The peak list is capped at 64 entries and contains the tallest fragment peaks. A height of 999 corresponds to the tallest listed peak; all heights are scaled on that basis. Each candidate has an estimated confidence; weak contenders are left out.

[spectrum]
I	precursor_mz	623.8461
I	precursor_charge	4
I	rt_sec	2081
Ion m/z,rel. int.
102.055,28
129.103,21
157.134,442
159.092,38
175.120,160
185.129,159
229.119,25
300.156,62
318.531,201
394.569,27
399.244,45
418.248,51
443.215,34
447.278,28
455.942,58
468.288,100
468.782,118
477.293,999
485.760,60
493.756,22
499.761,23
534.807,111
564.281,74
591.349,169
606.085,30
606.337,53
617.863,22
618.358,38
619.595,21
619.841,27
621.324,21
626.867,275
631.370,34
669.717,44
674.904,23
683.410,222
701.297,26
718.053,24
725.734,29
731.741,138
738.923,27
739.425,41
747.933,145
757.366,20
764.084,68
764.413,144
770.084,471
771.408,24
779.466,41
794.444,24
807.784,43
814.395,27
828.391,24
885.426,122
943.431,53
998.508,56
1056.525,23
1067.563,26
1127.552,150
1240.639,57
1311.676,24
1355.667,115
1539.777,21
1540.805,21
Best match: ALDWDRQIELALDPGRAGALRR 99%
Mods: none; Molecular formula: C108H178N36O32; Calculated monoisotopic mass: 2491.3408 Da; Precursor mass error: +5.8 ppm; Bonds covered: 14 of 21; Protein match: Phosphomethylpyrimidine synthase (SAMN02745219_03344, A0A1M6M6L5); Residues: 378-399; Order not shown by the fragments: P14-R21
Peak labels:
m/z 102.055: immonium E
m/z 157.134: a2
m/z 159.092: immonium W
m/z 175.120: y1
m/z 185.129: b2
m/z 229.119: int. LD
m/z 300.156: b3
m/z 318.531: y9+++
m/z 394.569: y11+++
m/z 418.248: y12+++
m/z 443.215: b7++
m/z 455.942: y13+++
m/z 468.782: y9-NH3++
m/z 477.293: y9++
m/z 499.761: b8++
m/z 534.807: y10++
m/z 564.281: b9++
m/z 591.349: y11++
m/z 606.085: y21++++
m/z 606.337: y21++++ isotope
m/z 617.863: y12-H2O++
m/z 618.358: y12-NH3++
m/z 626.867: y12++
m/z 631.370: y17+++
m/z 669.717: y18+++
m/z 683.410: y13++
m/z 731.741: y19+++
m/z 738.923: y14-H2O++
m/z 739.425: y14-NH3++
m/z 747.933: y14++
m/z 757.366: b6
m/z 770.084: y20+++
m/z 807.784: y21+++
m/z 885.426: b7
m/z 998.508: b8
m/z 1127.552: b9
m/z 1240.639: b10
m/z 1311.676: b11
m/z 1539.777: b13

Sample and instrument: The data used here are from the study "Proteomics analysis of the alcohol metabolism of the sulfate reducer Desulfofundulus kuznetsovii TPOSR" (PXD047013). organism=Desulfofundulus sp. TPOSR. Sample conditions: strain: TPOSR (DSM 110707); genome: GCF_011393055.1; material: cells; treatment: lactate (20 mM) as electron donor; time: mid-exponential phase. Proteins were cut into peptides with trypsin. The instrument in this experiment was Orbitrap Exploris 480; ions were fragmented by HCD.